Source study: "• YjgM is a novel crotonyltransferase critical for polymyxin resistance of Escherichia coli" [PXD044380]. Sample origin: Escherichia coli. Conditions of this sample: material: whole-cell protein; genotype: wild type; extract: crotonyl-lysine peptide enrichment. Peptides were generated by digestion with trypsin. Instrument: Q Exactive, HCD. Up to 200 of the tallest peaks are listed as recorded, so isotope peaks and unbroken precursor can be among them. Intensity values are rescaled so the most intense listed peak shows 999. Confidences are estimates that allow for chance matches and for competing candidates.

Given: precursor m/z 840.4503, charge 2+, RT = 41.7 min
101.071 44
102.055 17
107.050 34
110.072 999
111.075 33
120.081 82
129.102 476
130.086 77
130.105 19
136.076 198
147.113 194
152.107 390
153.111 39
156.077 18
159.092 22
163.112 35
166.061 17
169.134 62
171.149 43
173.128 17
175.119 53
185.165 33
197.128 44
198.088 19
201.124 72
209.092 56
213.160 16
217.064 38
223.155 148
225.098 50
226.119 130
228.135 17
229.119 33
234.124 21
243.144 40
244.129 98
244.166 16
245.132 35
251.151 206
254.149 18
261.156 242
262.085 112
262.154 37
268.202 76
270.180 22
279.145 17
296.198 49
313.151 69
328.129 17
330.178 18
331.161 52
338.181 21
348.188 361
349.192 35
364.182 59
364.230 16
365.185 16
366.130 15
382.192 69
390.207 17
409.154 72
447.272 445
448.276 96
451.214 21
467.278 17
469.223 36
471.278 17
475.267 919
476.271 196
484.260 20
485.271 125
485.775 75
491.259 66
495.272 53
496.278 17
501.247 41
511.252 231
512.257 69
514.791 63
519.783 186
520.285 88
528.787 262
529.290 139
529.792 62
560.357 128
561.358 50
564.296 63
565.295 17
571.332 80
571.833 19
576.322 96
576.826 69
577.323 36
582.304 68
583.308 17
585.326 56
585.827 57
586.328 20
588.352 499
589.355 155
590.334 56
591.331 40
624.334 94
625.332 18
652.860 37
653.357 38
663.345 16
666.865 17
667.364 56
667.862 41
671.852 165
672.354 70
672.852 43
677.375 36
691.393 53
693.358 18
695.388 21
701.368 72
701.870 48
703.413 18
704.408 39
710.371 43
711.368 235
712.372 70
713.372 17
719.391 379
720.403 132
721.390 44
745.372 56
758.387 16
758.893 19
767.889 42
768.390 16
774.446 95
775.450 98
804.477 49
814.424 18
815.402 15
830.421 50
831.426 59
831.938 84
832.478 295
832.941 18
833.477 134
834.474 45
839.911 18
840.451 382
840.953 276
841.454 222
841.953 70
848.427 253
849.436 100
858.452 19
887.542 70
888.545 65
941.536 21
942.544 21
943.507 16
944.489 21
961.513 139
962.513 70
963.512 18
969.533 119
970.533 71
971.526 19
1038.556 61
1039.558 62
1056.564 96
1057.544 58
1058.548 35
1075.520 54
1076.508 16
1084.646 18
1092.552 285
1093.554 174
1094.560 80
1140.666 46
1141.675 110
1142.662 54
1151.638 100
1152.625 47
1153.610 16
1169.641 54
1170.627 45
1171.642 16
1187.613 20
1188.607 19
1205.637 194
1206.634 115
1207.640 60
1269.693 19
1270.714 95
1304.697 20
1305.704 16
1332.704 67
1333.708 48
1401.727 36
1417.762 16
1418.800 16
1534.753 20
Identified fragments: imm(H) 110.072; b4 475.267; b5 588.352; y1-H2O 129.102; a4 447.272; precursor²⁺ 840.451; b6 719.391; y3 348.188; b7 832.478; y9 1092.552; precursor²⁺ isotope 840.953; b9²⁺ 528.787; y7 848.427; y2 261.156; y6 711.368; y4 511.252; precursor²⁺ 2nd isotope 841.454; internal LH 251.151; imm(Y) 136.076; b4 isotope 476.271; y1 147.113; y10 1205.637; b9-H2O²⁺ 519.783; y9 isotope 1093.554; y11²⁺ 671.852; b5 isotope 589.355; internal LH-CO 223.155; y8 961.513; b9²⁺ isotope 529.290; b7 isotope 833.477; a5 560.357; b8²⁺ 485.271; b8 969.533; y10 isotope 1206.634; b10-H2O 1151.638; y7 isotope 849.436; y2-NH3 244.129; b9 1056.564; a4 isotope 448.276; b10-H2O²⁺ 576.322; y5 624.334; b9-H2O²⁺ isotope 520.285; precursor-NH3²⁺ 831.938; y9 2nd isotope 1094.560; y1-NH3 130.086; b8²⁺ isotope 485.775; internal SL 201.124; b8 isotope 970.533; y6 isotope 712.372; precursor²⁺ 3rd isotope 841.953; y11²⁺ isotope 672.354; y8 isotope 962.513; internal HLM 382.192; b10-H2O²⁺ isotope 576.826; y4 isotope 512.257; b11 1332.704; b9-H2O isotope 1039.558; b9²⁺ 2nd isotope 529.792; b9-H2O 1038.556; y10 2nd isotope 1207.640; b10²⁺ isotope 585.827; b10²⁺ 585.326; b10 1169.641; y9-NH3 1075.520; a6 691.393; internal LHLM 495.272; y3-NH3 331.161; internal HS 225.098; y7-H2O 830.421; a5 isotope 561.358; a7 804.477; b11 isotope 1333.708; b10-NH3 1152.625; b7 2nd isotope 834.474; a2 197.128; imm(Q) 101.071; y11²⁺ 2nd isotope 672.852; b12²⁺ 710.371; internal HSLY 501.247; y2-H2O 243.144; b10-H2O²⁺ 2nd isotope 577.323; internal MIHS 469.223; b12-H2O 1401.727; y3 isotope 349.192; internal LM 245.132; imm(H) isotope 111.075; a8 941.536; internal IHS 338.181; y8-NH3 944.489; a8 isotope 942.544; b10²⁺ 2nd isotope 586.328; b13-H2O²⁺ isotope 758.893; y1-H2O isotope 130.105; y3-H2O 330.178; y5 isotope 625.332; y6-H2O 693.358; y8 2nd isotope 963.512; b11²⁺ 666.865; internal SL-CO 173.128; internal LHLM isotope 496.278; y6 2nd isotope 713.372; y8-H2O 943.507; b13-H2O²⁺ 758.387
Candidate: (pyro)-QLLHLMIHSLYSNK, probability 99%
Modifications: cyclisation to pyroglutamate on the N-terminus; Calculated monoisotopic mass: 1678.8865 Da; Error: -0.3 ppm; Cleavages seen: 11 of 13; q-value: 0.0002; Source protein: Chaperone protein HtpG (htpG, P0A6Z5); Species: Escherichia coli; Measured neutral mass: 1678.886 Da